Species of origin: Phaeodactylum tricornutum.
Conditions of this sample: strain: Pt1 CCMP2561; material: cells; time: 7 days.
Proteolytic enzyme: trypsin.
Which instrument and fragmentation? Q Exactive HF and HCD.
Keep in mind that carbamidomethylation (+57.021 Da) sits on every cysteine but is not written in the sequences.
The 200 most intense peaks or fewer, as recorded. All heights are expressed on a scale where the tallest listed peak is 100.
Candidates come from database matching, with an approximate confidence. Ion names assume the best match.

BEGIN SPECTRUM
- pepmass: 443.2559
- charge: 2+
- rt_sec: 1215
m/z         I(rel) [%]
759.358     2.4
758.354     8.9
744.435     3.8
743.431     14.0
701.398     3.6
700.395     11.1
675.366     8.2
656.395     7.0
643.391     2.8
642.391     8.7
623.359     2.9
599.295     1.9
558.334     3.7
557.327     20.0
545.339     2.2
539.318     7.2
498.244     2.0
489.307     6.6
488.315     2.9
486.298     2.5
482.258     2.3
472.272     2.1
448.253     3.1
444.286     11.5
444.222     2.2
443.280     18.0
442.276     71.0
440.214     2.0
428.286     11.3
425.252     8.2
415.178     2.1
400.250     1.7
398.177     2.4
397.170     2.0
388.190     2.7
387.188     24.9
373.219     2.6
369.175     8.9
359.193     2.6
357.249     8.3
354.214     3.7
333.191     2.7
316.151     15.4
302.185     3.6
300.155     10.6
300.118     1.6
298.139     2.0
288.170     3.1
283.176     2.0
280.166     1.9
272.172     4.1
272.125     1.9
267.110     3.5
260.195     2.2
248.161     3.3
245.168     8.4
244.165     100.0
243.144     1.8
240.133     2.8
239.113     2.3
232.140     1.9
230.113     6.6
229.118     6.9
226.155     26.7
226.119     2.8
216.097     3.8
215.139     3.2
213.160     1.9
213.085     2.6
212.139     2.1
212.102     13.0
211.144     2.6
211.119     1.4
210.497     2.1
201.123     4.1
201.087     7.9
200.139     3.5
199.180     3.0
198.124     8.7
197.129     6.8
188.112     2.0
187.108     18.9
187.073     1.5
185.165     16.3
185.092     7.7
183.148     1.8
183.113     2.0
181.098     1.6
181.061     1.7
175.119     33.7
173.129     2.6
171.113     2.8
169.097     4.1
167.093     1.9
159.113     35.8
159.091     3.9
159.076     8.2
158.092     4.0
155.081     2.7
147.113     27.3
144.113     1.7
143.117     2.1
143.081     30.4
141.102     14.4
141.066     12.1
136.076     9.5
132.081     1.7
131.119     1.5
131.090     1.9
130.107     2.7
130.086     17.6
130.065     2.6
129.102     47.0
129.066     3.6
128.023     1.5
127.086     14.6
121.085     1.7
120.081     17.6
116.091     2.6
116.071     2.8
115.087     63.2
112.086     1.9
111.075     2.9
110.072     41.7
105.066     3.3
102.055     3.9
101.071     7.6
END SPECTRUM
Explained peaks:
102.06 → immonium E
115.09 → a2
116.09 → a2 13C
129.10 → y1-H2O
130.09 → y1-NH3
130.11 → y1-H2O 13C
131.09 → y1-NH3 13C
143.08 → b2
147.11 → y1
212.10 → b3-H2O
226.16 → y2-H2O
230.11 → b3
244.17 → y2
245.17 → y2 13C
298.14 → internal SVE-H2O
300.16 → internal VEA
316.15 → internal SVE
357.25 → y3
387.19 → internal ASVE
388.19 → internal ASVE 13C
428.29 → y4
440.21 → b5-H2O
539.32 → y5-H2O
557.33 → y5
558.33 → y5 13C
656.40 → y6
743.43 → y7
744.44 → y7 13C
Putative IDs:
1. AASVEALPK: 99%
Elemental formula: C39H68N10O13; Intensity explained: 44%; Backbone bonds with an ion: 7 of 8; Species: Phaeodactylum tricornutum; Precursor neutral mass: 884.497 Da; Residues the ladder does not order: none